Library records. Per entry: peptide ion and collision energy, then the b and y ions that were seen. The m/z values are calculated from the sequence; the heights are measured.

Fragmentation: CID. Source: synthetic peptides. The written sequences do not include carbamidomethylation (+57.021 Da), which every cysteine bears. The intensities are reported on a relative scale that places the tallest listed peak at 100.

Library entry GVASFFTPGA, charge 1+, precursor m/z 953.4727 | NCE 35
315.166 1 b4
345.177 9 y4
462.235 2 b5
492.245 4 y5
609.303 6 b6
639.314 6 y6
710.351 100 b7
726.346 4 y7
797.383 3 y8
807.404 4 b8
864.425 9 b9

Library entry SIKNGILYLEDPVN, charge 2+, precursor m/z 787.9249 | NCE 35
232.129 1 y2
329.182 39 y3
329.218 39 b3
363.729 1 b7^2+
443.261 4 b4
444.209 31 y4
445.261 4 b8^2+
500.283 2 b5
566.324 1 b10^2+
573.251 18 y5
613.367 25 b6
623.838 4 b11^2+
672.364 6 b12^2+
686.336 100 y6
687.867 34 y12^2+
721.898 23 b13^2+
726.451 42 b7
744.409 2 y13^2+
849.399 66 y7
889.514 92 b8
962.483 46 y8
1002.598 47 b9
1075.567 3 y9
1131.641 43 b10
1132.589 21 y10
1246.631 79 y11
1246.668 79 b11
1343.721 1 b12
1374.726 5 y12
1442.789 5 b13

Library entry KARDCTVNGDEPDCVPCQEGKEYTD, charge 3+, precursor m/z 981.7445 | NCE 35
356.240 1 b3
366.677 1 b6^2+
398.156 2 y3
416.211 2 b7^2+
421.182 1 y7^2+
471.267 8 b4
473.232 2 b8^2+
485.212 1 y8^2+
501.743 1 b9^2+
527.198 1 y4
559.256 20 b10^2+
565.227 1 y9^2+
613.753 7 y10^2+
623.778 15 b11^2+
631.298 1 b5
655.293 2 y5
663.288 1 y11^2+
672.304 1 b12^2+
712.315 11 y6
729.818 16 b13^2+
732.346 3 b6
743.303 1 y12^2+
800.816 3 y13^2+
809.833 11 b14^2+
831.414 9 b7
841.357 11 y7
849.343 25 y14^2+
859.367 100 b15^2+
907.893 2 b16^2+
913.864 9 y15^2+
945.457 7 b8
969.416 2 y8
971.378 1 y16^2+
987.909 1 b17^2+
999.888 1 y17^2+
1002.479 1 b9
1051.938 6 b18^2+
1056.910 3 y18^2+
1106.444 1 y19^2+
1116.459 15 b19^2+
1117.505 25 b10
1129.447 3 y9
1144.970 4 b20^2+
1209.018 12 b21^2+
1226.499 82 y10
1236.983 5 y21^2+
1246.548 18 b11
1273.539 10 b22^2+
1294.497 1 y22^2+
1325.568 4 y11
1343.601 1 b12
1355.071 9 b23^2+
1372.547 2 y23^2+
1405.594 1 b24^2+
1408.066 3 y24^2+
1458.628 2 b13
1485.599 10 y12
1600.625 1 y13
1618.658 1 b14
1697.678 6 y14
1717.727 5 b15
1826.721 2 y15
1998.769 1 y17